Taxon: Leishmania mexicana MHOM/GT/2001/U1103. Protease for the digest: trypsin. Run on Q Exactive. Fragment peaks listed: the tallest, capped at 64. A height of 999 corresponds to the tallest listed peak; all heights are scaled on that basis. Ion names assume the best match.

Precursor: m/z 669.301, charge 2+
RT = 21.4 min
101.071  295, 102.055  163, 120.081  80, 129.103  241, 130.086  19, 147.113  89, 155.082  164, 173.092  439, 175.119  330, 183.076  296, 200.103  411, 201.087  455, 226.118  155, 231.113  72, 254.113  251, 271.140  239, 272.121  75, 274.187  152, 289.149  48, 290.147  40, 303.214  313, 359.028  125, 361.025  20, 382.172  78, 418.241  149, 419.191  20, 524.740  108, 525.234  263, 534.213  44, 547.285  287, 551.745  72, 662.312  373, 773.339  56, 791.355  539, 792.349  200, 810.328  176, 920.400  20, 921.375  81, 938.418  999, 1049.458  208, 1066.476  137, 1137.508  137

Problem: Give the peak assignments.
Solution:
ion	m/z
y1 +K	147.11
y2 +R	303.21
y3 +D	418.24
y4 +E	547.29
y5 +D	662.31
y6 +E	791.36
y7 +F	938.42
y8 +Q	1066.48
y9 +A	1137.51
b2 +EA	201.09
b3 +A	272.12
y1-H2O	129.10
y1-NH3	130.09
y6-H2O	773.34
y7-H2O	920.40
y8-NH3	1049.46
y8-H2O^2+	524.74
y8-NH3^2+	525.23
b2-H2O	183.08
b3-H2O	254.11
b4-H2O	382.17
a1	102.06
a2	173.09
internal-AQ	200.10
internal-AAQ	271.14
Imm-Q	101.07
Imm-F	120.08

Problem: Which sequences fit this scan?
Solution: EAAQFEDEDRK
Estimated probability: 99%

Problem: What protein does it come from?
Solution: Glucose-regulated protein 78 (LMXM_28_1200, E9AZT9), residues 550 to 560.

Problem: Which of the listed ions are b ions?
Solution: b2 and b3.

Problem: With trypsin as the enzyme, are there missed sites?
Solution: Uncut after R10; total 1.